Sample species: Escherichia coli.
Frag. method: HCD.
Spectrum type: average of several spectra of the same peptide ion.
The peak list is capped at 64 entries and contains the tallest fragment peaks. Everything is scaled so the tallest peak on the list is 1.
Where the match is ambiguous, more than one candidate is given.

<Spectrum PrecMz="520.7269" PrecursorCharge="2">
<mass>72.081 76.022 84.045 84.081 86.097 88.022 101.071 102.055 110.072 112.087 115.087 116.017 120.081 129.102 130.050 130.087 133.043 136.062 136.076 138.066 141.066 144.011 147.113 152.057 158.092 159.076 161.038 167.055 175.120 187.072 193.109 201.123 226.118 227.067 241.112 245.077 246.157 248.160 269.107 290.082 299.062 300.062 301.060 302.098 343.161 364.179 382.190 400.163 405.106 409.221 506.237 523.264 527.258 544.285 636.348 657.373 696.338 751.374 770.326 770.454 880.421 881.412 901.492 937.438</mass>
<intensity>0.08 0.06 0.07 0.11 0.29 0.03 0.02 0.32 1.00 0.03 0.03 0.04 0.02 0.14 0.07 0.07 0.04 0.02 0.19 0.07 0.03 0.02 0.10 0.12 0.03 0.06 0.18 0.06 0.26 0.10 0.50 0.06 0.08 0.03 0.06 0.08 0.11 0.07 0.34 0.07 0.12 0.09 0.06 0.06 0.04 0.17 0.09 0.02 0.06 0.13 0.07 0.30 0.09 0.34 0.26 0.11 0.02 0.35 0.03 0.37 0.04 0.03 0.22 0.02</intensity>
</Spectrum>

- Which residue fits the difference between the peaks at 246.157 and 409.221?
  The gap is 163.064, which matches tyrosine (Y), residue mass 163.063.

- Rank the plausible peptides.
  CGEDLNYAR, 0.99

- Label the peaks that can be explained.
  a1 (76.022), E-18 immonium (84.045), L/I immonium (86.097), E immonium (102.055), R-17 immonium (112.087), a2 (133.043), Y immonium (136.076), y1-17 (158.092), b2 (161.038), y1 (175.120), y2 (246.157), b3 (290.082), internal GED (302.098), internal DLN (343.161), b4 (405.106), y3 (409.221), y4-17 (506.237), y4 (523.264), y5 (636.348), y6 (751.374), y7 (880.421), y7+i (881.412), y8 (937.438)

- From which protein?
  Pyruvate kinase II (pykA, P21599), residues 200 to 208.

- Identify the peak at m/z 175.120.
  The identity of the m/z 175.120 peak is y1: the last residue (R), charge 1+.

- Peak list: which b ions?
  b2, b3 and b4.

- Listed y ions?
  y1, y2, y3, y4, y5, y6, y7 and y8.